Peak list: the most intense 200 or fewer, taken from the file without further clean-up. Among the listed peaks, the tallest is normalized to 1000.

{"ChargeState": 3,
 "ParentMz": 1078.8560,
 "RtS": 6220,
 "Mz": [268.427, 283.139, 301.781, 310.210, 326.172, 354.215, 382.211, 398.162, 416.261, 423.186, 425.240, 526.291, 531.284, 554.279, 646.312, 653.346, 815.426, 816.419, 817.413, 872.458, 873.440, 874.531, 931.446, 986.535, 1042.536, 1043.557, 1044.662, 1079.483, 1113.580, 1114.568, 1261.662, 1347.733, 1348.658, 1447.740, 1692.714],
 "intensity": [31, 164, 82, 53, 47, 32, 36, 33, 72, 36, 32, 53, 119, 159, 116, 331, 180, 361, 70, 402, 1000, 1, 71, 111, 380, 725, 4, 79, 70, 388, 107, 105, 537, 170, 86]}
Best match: EVDPLVYNMSLEDPGQVSFAGIGGLN(+0.98)DQIR - 90%
Mods: deamidation on N26; Chemical formula: C141H220N36O49S; Precursor error: -2.7 ppm; Explained intensity: 73%; Bonds covered: 13 of 29; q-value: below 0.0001; Protein: AAA+ ATPase domain-containing protein (SMACR_00315, A0A8S9A1C7); Taxon: Sordaria macrospora; Residues the ladder does not order: E1-L5, N8-Q16, G23-L25, Q28-R30
Annotated peaks: 283.139 is int(PGQ) | 310.210 is int(PLV) | 326.172 is int(DPL) | 416.261 is y3 | 423.186 is b4-H2O | 425.240 is int(VDPL) | 531.284 is y4 | 554.279 is b5 | 646.312 is y5 | 653.346 is b6 | 816.419 is b7 | 873.440 is y8 | 986.535 is y9 | 1043.557 is y10 | 1114.568 is y11 | 1261.662 is y12 | 1348.658 is y13 | 1447.740 is y14

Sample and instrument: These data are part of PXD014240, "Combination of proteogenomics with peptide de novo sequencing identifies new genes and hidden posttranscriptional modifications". The specimen is from Sordaria macrospora. Sample conditions: strain: R19027 (wild type); genotype: wild type; genome: PRJNA391581; material: mycelium; time: 7 days; medium: BMM liquid medium; method: trypsin digestion, pH 8. Protease for the digest: trypsin.